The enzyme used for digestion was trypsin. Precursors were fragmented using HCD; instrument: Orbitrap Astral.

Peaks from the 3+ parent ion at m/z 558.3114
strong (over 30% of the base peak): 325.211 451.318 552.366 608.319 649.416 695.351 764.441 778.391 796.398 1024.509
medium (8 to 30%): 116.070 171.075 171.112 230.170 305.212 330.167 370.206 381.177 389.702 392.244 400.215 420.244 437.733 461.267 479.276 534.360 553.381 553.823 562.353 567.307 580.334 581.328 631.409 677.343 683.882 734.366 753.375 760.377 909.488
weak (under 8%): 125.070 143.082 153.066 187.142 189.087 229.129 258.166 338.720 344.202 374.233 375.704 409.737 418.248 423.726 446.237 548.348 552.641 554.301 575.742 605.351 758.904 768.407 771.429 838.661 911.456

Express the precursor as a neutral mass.
M = (m/z − 1.00728) × 3 = 1671.912 Da.

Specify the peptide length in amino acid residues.
A total of 10 residues.

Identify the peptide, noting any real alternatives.
[TMTpro]-SSESTLDPTK[TMTpro]
Assignment confidence: confident, 99%

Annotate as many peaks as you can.
451.318 y1; 552.366 y2; 649.416 y3; 325.211 y3++; 764.441 y4; 392.244 b1; 479.276 b2; 608.319 b3; 695.351 b4; 796.398 b5; 909.488 b6; 1024.509 b7; 534.360 y2-H2O; 631.409 y3-H2O; 461.267 b2-H2O; 677.343 b4-H2O; 778.391 b5-H2O; 768.407 a5; 552.641 p-NH3+++; 171.075 ST-H2O internal; 189.087 ST internal; 330.167 TLD internal; 305.212 cleaved tag

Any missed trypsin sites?
No.

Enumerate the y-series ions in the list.
y1, y2, y3 and y4.

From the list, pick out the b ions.
b1, b2, b3, b4, b5, b6 and b7.

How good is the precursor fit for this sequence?
By calculation the m/z is 558.3132, which means an error of -3.1 ppm.